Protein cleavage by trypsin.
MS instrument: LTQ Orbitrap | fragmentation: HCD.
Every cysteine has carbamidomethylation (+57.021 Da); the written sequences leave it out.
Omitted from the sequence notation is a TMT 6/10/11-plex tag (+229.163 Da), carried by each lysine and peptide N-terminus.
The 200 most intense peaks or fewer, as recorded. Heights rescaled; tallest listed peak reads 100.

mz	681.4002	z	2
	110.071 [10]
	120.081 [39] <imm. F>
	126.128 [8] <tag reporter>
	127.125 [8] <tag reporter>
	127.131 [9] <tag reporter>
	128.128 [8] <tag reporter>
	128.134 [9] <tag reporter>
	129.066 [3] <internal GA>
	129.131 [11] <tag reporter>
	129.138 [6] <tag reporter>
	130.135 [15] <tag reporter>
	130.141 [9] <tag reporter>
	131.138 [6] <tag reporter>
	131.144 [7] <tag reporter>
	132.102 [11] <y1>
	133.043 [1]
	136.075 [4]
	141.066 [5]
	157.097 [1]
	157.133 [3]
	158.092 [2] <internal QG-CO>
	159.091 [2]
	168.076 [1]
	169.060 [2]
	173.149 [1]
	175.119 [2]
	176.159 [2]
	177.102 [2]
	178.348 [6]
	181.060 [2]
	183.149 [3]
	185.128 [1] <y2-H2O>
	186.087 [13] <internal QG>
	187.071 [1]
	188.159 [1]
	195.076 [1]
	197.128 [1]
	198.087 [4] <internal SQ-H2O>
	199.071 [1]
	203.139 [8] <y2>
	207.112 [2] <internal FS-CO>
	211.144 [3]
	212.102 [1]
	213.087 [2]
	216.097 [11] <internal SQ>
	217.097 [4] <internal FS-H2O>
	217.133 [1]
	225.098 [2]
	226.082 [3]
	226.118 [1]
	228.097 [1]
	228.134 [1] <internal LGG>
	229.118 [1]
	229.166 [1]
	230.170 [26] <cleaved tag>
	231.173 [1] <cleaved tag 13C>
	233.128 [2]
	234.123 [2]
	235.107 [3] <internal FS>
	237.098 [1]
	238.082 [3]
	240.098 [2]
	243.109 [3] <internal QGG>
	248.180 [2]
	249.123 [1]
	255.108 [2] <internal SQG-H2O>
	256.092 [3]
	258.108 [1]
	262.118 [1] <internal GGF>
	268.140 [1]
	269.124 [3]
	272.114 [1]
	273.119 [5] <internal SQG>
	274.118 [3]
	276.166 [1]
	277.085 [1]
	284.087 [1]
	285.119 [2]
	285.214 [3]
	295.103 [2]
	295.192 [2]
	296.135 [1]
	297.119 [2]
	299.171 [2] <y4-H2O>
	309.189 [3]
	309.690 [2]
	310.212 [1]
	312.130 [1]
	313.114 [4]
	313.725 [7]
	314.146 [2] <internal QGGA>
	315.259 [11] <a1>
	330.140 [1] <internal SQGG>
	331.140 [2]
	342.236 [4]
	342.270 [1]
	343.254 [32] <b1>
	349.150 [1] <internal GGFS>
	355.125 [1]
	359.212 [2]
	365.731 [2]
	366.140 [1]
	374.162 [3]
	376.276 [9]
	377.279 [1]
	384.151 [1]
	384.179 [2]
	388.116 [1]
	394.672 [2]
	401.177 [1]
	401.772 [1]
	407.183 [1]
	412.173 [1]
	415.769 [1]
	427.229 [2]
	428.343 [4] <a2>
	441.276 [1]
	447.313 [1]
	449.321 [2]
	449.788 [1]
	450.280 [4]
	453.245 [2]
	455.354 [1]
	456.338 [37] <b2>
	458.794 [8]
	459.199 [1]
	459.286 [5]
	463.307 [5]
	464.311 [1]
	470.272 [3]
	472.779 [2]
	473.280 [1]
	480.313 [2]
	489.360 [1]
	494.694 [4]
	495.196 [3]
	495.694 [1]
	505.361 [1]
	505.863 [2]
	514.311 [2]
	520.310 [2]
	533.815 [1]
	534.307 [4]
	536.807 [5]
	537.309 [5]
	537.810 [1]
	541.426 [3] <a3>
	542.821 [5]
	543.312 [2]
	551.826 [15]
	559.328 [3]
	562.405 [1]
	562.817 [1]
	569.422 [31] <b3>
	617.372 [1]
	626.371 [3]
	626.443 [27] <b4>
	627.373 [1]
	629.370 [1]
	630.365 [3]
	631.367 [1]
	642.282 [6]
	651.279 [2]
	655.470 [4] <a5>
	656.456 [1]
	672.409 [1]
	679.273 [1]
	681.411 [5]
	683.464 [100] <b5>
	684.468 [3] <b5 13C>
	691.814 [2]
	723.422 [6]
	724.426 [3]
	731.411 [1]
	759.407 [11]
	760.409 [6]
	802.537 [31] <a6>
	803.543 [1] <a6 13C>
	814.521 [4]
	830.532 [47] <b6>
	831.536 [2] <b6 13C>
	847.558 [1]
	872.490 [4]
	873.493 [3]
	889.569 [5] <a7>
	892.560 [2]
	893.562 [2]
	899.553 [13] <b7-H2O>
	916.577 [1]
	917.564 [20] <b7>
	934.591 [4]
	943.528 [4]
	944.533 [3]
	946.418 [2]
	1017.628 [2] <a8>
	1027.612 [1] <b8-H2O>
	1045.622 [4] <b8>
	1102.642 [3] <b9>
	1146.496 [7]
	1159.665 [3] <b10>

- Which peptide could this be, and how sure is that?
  {"IILGGFSQGGAL": "99%"}

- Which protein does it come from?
  Acyl-protein thioesterase 1 (LYPLA1, O75608, Homo sapiens), residues 113 to 124; it is shared, with other genes numbering 1.